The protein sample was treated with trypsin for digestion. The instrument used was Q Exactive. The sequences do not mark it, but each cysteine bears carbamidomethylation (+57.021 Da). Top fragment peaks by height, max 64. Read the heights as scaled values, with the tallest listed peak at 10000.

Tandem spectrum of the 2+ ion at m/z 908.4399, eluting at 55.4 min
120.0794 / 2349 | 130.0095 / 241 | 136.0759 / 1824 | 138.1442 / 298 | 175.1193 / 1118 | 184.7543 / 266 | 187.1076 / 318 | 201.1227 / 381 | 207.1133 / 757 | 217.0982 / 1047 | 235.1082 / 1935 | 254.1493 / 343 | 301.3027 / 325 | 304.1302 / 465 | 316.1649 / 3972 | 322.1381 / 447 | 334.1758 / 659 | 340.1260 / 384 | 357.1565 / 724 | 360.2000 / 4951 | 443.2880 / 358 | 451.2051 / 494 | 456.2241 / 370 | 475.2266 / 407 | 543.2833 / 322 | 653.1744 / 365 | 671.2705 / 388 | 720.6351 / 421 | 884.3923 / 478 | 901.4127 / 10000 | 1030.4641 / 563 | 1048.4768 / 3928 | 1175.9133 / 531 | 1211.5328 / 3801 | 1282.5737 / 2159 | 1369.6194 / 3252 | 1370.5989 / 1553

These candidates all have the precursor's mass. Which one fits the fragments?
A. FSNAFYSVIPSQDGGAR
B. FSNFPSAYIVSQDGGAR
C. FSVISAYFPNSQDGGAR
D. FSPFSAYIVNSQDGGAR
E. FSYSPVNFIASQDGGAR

Option: C; peptide: FSVISAYFPNSQDGGAR.

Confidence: very high, 99%
Identified fragments: y9+ = 901.4127, y4+ = 360.2000, b3-H2O+ = 316.1649, y10+ = 1048.4768, y11+ = 1211.5328, y13+ = 1369.6194, F immonium = 120.0794, y12+ = 1282.5737, b2+ = 235.1082, Y immonium = 136.0759, y1+ = 175.1193, b2-H2O+ = 217.0982, a2+ = 207.1133, b3+ = 334.1758, y10-H2O+ = 1030.4641, y9++ = 451.2051, y9-NH3+ = 884.3923, internal SAY-H2O = 304.1302, internal SAY = 322.1381, y5+ = 475.2266, internal IS = 201.1227, internal SV = 187.1076